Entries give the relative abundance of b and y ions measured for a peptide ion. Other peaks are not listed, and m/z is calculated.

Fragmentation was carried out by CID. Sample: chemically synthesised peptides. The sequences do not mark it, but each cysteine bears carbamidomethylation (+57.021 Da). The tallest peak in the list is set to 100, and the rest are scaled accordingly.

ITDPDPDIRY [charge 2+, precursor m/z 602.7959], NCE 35
182.081 ... 2 y1
215.139 ... 10 b2
330.166 ... 22 b3
332.177 ... 1 y5^2
338.182 ... 6 y2
389.690 ... 4 y6^2
427.219 ... 1 b4
438.217 ... 26 y7^2
451.266 ... 29 y3
495.730 ... 77 y8^2
512.259 ... 16 b9^2
542.246 ... 20 b5
546.254 ... 8 y9^2
566.293 ... 3 y4
663.346 ... 47 y5
754.325 ... 15 b7
778.373 ... 7 y6
867.409 ... 4 b8
875.426 ... 100 y7
990.453 ... 51 y8
1023.511 ... 3 b9
1091.500 ... 7 y9

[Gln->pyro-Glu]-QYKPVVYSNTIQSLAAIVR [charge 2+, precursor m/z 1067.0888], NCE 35
387.271 ... 4 y3
403.198 ... 4 b3
458.309 ... 8 y4
485.806 ... 1 y9^2
500.250 ... 3 b4
529.346 ... 12 y5
599.319 ... 16 b5
642.430 ... 7 y6
698.387 ... 21 b6
729.462 ... 20 y7
767.933 ... 1 y14^2
817.467 ... 1 y15^2
838.438 ... 2 b15^2
857.520 ... 39 y8
861.451 ... 14 b7
865.994 ... 10 y16^2
930.499 ... 16 b17^2
948.483 ... 3 b8
970.604 ... 20 y9
1071.652 ... 11 y10
1163.573 ... 2 b10
1185.695 ... 24 y11
1272.727 ... 72 y12
1276.657 ... 3 b11
1404.716 ... 3 b12
1435.790 ... 100 y13
1491.748 ... 1 b13
1534.859 ... 37 y14
1604.832 ... 1 b14
1633.927 ... 4 y15
1675.869 ... 1 b15
1730.980 ... 28 y16
1746.906 ... 1 b16
1859.990 ... 2 b17
1959.059 ... 1 b18

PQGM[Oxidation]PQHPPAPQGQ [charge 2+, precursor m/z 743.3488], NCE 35
226.119 ... 5 b2
283.140 ... 5 b3
429.209 ... 27 y4
430.175 ... 19 b4
500.246 ... 2 y5
528.765 ... 1 y10^2
529.248 ... 2 b10^2
597.299 ... 4 y6
602.282 ... 1 y11^2
630.793 ... 2 y12^2
641.803 ... 22 b12^2
655.287 ... 6 b6
670.314 ... 13 b13^2
694.352 ... 100 y7
792.346 ... 67 b7
831.411 ... 13 y8
889.398 ... 3 b8
1056.522 ... 40 y10
1057.488 ... 56 b10
1260.579 ... 16 y12

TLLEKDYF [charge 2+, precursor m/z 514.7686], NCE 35
166.086 ... 7 y1
215.139 ... 30 b2
328.223 ... 6 b3
329.150 ... 3 y2
407.703 ... 7 y6^2
432.229 ... 15 b7^2
457.266 ... 7 b4
572.271 ... 5 y4
700.388 ... 3 b6
701.314 ... 19 y5
814.398 ... 100 y6
863.451 ... 19 b7

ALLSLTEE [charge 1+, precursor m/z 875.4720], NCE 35
298.213 ... 7 b3
378.151 ... 23 y3
385.245 ... 16 b4
491.235 ... 16 y4
498.329 ... 52 b5
578.267 ... 50 y5
599.376 ... 64 b6
691.351 ... 39 y6
728.419 ... 100 b7
804.435 ... 7 y7

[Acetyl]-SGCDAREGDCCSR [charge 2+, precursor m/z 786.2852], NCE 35
262.151 ... 1 y2
422.182 ... 2 y3
462.129 ... 1 b4
520.206 ... 2 y8^2
555.724 ... 77 y9^2
582.212 ... 100 y4
613.238 ... 2 y10^2
689.267 ... 6 b6
693.253 ... 2 y11^2
697.239 ... 4 y5
699.229 ... 1 b12^2
721.764 ... 4 y12^2
754.261 ... 21 y6
818.310 ... 6 b7
875.331 ... 5 b8
883.303 ... 8 y7
990.358 ... 79 b9
1150.389 ... 4 b10

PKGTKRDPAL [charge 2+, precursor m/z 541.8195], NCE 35
203.139 ... 2 y2
226.155 ... 17 b2
283.176 ... 5 b3
300.192 ... 67 y3
384.224 ... 2 b4
392.227 ... 4 b7^2
400.735 ... 3 y7^2
429.246 ... 7 y8^2
440.754 ... 5 b8^2
476.272 ... 96 b9^2
493.293 ... 33 y9^2
571.320 ... 7 y5
668.420 ... 2 b6
699.415 ... 5 y6
783.447 ... 100 b7
800.462 ... 3 y7
857.484 ... 48 y8
880.500 ... 2 b8
985.579 ... 3 y9

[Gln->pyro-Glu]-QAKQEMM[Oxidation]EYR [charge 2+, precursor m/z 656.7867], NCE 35
311.171 ... 18 b3
338.182 ... 84 y2
373.154 ... 10 y5^2
423.678 ... 5 b7^2
437.675 ... 2 y6^2
439.230 ... 23 b4
467.225 ... 27 y3
488.199 ... 1 b8^2
501.705 ... 4 y7^2
565.752 ... 42 y8^2
568.273 ... 20 b5
569.731 ... 5 b9^2
601.271 ... 4 y9^2
614.260 ... 38 y4
699.313 ... 11 b6
745.301 ... 74 y5
846.348 ... 4 b7
874.343 ... 100 y6
975.391 ... 28 b8
1002.402 ... 56 y7
1138.454 ... 6 b9

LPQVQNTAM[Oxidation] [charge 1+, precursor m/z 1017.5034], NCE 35
338.138 ... 2 y3
339.203 ... 6 b3
438.271 ... 8 b4
452.181 ... 8 y4
566.330 ... 30 b5
580.240 ... 38 y5
679.308 ... 36 y6
680.373 ... 25 b6
781.420 ... 22 b7
807.367 ... 16 y7
852.457 ... 100 b8
904.419 ... 25 y8

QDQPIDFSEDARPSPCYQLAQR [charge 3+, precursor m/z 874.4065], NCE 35
372.151 ... 6 b3
518.256 ... 4 y8^2
582.288 ... 1 b5
610.298 ... 6 y10^2
615.357 ... 1 y5
688.349 ... 7 y11^2
697.315 ... 2 b6
701.815 ... 1 b12^2
723.867 ... 60 y12^2
781.381 ... 8 y13^2
793.858 ... 2 b14^2
844.384 ... 1 b7
845.902 ... 8 y14^2
889.418 ... 31 y15^2
962.952 ... 48 y16^2
1020.466 ... 44 y17^2
1035.504 ... 3 y8
1077.008 ... 4 y18^2
1124.502 ... 1 b19^2
1125.534 ... 100 y19^2
1160.021 ... 3 b20^2
1175.485 ... 2 b10
1189.563 ... 12 y20^2
1219.589 ... 7 y10
1247.077 ... 3 y21^2

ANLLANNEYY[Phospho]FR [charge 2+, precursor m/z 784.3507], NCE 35
299.171 ... 20 b3
322.187 ... 15 y2
412.255 ... 14 b4
483.293 ... 12 b5
543.208 ... 1 y7^2
565.217 ... 30 y3
578.727 ... 3 y8^2
597.336 ... 7 b6
635.269 ... 15 y9^2
691.811 ... 36 y10^2
711.378 ... 7 b7
728.280 ... 31 y4
748.832 ... 4 y11^2
840.421 ... 11 b8
857.323 ... 8 y5
971.366 ... 33 y6
1003.484 ... 6 b9
1085.409 ... 72 y7
1156.446 ... 100 y8
1246.514 ... 8 b10
1269.530 ... 25 y9
1382.614 ... 1 y10
1393.582 ... 3 b11

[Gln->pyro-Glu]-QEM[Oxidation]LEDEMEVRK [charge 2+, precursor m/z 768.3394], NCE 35
303.214 ... 19 y2
388.117 ... 100 b3
402.282 ... 22 y3
501.201 ... 22 b4
518.242 ... 6 y8^2
531.325 ... 20 y4
574.784 ... 7 y9^2
630.244 ... 31 b5
648.302 ... 32 y10^2
662.365 ... 35 y5
695.287 ... 16 b11^2
712.823 ... 5 y11^2
745.271 ... 26 b6
791.408 ... 80 y6
874.313 ... 21 b7
906.435 ... 83 y7
1005.354 ... 9 b8
1035.478 ... 25 y8
1134.397 ... 4 b9
1148.562 ... 14 y9
1389.566 ... 26 b11

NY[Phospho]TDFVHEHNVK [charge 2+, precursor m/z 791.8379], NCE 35
246.181 ... 3 y2
358.080 ... 24 b2
360.224 ... 10 y3
382.196 ... 3 y6^2
459.128 ... 15 b3
479.179 ... 4 b7^2
497.283 ... 22 y4
505.264 ... 6 y8^2
543.700 ... 2 b8^2
562.778 ... 4 y9^2
574.154 ... 25 b4
613.302 ... 25 y10^2
626.326 ... 24 y5
669.251 ... 41 b10^2
718.785 ... 54 b11^2
721.223 ... 14 b5
734.816 ... 45 y11^2
763.385 ... 100 y6
820.291 ... 17 b6
862.453 ... 27 y7
957.350 ... 24 b7
1009.521 ... 47 y8
1086.393 ... 25 b8
1124.548 ... 18 y9
1223.452 ... 12 b9
1225.596 ... 26 y10
1337.495 ... 13 b10
1436.563 ... 10 b11